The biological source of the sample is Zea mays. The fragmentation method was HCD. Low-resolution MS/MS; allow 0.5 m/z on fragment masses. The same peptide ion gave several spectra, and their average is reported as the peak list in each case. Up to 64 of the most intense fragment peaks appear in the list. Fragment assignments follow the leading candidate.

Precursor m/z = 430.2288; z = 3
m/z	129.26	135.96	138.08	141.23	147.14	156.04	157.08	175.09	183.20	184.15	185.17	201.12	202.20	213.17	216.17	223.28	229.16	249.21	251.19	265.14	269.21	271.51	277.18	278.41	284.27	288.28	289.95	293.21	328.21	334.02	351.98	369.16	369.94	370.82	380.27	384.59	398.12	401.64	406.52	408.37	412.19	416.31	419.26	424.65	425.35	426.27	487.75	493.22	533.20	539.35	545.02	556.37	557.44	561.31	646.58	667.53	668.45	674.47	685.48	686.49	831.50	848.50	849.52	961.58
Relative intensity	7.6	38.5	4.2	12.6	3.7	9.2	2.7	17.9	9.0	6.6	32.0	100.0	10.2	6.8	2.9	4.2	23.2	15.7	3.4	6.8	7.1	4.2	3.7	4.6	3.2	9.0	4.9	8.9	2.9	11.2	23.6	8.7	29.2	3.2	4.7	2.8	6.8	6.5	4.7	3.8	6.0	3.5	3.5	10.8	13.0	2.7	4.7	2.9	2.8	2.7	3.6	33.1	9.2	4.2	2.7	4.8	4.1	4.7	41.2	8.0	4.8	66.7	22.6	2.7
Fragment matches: y(1)+ +R (175.09), y(2)+ +L (288.28), y(3)+ +H (425.35), y(3)++ (213.17), y(4)+ +M (556.37), y(5)+ +E (685.48), y(6)+ +Y (848.50), y(7)+ +I (961.58), b(2)+ +DL (229.16), b(3)+ +V (328.21), y(4)-NH3+ (539.35), a(2)+ (201.12), imm. Y (135.96), y(3)+ 13C (426.27), y(4)+ 13C (557.44), y(5)+ 13C (686.49), y(6)+ 13C (849.52)
Likeliest peptide: DLVIYEMHLR
P(correct): 0.99
Modifications: none
Elemental formula: C58H93N15O16S
Monoisotopic mass: 1287.6645 Da
Explained intensity: 54%
Protein's organism: Zea mays